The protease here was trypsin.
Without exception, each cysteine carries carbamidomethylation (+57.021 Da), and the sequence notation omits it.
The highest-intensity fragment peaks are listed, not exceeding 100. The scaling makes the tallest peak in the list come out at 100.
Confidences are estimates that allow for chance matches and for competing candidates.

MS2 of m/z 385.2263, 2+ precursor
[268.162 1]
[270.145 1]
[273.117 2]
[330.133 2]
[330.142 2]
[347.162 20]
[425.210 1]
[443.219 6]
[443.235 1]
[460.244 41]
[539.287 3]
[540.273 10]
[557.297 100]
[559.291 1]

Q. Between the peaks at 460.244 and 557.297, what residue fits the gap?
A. The spacing of 97.053 matches proline (P), whose residue mass is 97.053.

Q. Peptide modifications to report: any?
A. No, none to report.

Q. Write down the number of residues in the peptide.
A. 7 amino acid residues.

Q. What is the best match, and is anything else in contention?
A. LVPLGDR
ID confidence: 90%

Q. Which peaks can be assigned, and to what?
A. 273.117 y2-NH3 | 330.142 y3-NH3 | 347.162 y3 | 443.219 y4-NH3 | 460.244 y4 | 539.287 y5-H2O | 540.273 y5-NH3 | 557.297 y5